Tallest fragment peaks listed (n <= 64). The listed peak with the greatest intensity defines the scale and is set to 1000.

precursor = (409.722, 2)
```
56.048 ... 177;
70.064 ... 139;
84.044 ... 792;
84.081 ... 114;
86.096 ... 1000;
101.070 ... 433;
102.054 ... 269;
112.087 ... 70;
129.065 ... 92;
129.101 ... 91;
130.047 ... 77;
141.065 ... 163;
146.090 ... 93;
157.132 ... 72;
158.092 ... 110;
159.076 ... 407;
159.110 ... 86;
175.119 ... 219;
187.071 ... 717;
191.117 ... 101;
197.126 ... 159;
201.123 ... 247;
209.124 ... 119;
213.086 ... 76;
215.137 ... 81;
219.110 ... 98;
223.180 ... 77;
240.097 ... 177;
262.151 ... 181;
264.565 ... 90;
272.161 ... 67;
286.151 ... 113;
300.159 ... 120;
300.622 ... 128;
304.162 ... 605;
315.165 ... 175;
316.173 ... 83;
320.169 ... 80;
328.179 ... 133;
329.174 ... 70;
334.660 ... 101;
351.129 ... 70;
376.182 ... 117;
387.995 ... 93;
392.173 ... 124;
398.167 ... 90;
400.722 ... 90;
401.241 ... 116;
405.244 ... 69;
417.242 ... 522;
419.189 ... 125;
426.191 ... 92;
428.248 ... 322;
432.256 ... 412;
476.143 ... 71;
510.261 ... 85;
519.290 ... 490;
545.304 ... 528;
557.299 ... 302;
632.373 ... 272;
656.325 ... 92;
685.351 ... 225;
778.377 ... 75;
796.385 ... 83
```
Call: GELSGLSR
Posterior probability: 0.99
Other candidates: none found
Formula: C33H59N11O13 | Share of listed intensity explained: 44% | Bond coverage: 5 of 7 | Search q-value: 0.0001 | Protein: Threonine--tRNA ligase (thrS, I3R5H0) | Protein positions: 368-375 | Residues the ladder does not order: G1-E2, G5-L6
Annotated peaks: 175.119 is y1, 262.151 is y2, 432.256 is y4, 519.290 is y5, 632.373 is y6, 187.071 is b2, 300.159 is b3, 557.299 is b6, 158.092 is y1-NH3, 159.076 is a2, 272.161 is a3, 400.722 is p-H2O(2+), 84.044 is imm E-H2O, 86.096 is imm L/I, 102.054 is imm E, 112.087 is imm R-NH3
Apparently also in the isolation window: KADIEQQIER/3 at m/z 410.55, with 304.162 is y2, 315.165 is b3, 428.248 is b4, 545.304 is y4, 685.351 is b6

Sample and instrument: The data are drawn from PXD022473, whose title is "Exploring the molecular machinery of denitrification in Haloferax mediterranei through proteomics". organism=Haloferax mediterranei ATCC 33500. Sample details: strain: R-4 (ATCC 33500); material: membrane fraction (detergent micelles); genotype: wild type; treatment: anaerobic with 50 mM nitrate (denitrifying); time: 6 days anaerobic incubation; medium: 20% salt water with 0.5% yeast extract; extract: Triton X-100 solubilised membrane proteins; method: reversed-phase peptide LC, positive ESI QTOF, Auto MS/MS. The proteins were cleaved with trypsin. These are CID spectra.